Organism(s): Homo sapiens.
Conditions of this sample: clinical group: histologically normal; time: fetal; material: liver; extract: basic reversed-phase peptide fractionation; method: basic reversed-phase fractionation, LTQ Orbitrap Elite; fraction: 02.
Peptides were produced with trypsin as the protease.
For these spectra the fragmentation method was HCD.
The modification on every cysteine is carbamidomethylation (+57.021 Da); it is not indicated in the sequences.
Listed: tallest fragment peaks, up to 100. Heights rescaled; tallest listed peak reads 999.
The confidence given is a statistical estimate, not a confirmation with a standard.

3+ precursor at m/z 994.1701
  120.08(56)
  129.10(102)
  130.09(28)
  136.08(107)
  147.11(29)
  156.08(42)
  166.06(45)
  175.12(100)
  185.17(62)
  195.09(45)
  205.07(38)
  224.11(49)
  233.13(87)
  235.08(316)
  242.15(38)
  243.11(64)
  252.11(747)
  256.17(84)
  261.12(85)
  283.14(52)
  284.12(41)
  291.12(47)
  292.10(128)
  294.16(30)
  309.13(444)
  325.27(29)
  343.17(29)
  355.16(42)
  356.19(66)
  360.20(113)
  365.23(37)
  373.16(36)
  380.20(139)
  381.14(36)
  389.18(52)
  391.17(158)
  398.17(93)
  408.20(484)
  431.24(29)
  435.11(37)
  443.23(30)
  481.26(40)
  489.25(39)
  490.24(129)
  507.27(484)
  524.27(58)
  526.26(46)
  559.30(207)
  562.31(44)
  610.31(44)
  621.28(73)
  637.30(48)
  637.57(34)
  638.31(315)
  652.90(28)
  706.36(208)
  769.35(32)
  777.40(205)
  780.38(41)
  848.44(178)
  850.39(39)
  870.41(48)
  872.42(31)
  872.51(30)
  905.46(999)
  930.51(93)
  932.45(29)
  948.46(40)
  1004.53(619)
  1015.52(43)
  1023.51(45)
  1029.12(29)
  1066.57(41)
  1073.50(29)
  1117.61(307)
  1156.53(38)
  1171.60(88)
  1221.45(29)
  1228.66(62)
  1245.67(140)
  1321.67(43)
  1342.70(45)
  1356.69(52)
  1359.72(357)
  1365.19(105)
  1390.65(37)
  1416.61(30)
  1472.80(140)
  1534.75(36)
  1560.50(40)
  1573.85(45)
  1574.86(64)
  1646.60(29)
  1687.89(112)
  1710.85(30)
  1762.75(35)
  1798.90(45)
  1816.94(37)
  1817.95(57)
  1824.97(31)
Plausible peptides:
- NHGVVMPDANKENTLNQLVGAAFGAAGQR at M+1 (probable)
Chemical formula: C126H203N41O41S | Intensity explained: 77% | Bonds covered: 22 of 28 | Measured neutral mass: 2979.488 Da (M+1 peak) | Order not shown by the fragments: N1-H2, P7-D8, A9-K11, G24-A25, G27-Q28
Ion assignments: immonium F = 120.08 | y(1) = 175.12 | int HG = 195.09 | a(2) = 224.11 | b(2)-NH3 = 235.08 | int QL = 242.15 | int NQ = 243.11 | b(2) = 252.11 | int GVV = 256.17 | int PDA = 284.12 | b(3)-H2O = 291.12 | b(3)-NH3 = 292.10 | int HGV = 294.16 | b(3) = 309.13 | y(3)-NH3 = 343.17 | int LNQ = 356.19 | y(3) = 360.20 | a(4) = 380.20 | b(4)-NH3 = 391.17 | int PDAN = 398.17 | b(4) = 408.20 | y(4) = 431.24 | int ANKE = 443.23 | b(5)-H2O = 489.25 | b(5)-NH3 = 490.24 | b(5) = 507.27 | int PDANK = 526.26 | y(6) = 559.30 | a(6) = 610.31 | b(6)-NH3 = 621.28 | b(6) = 638.31 | y(7) = 706.36 | y(8) = 777.40 | y(9) = 848.44 | b(8) = 850.39 | y(10) = 905.46 | y(11) = 1004.53 | y(12) = 1117.61 | y(23)++ = 1171.60 | y(13) = 1245.67 | y(14) = 1359.72 | y(15) = 1472.80 | y(16) = 1573.85 | y(16) isotope = 1574.86 | y(17) = 1687.89 | y(18) = 1816.94 | y(18) isotope = 1817.95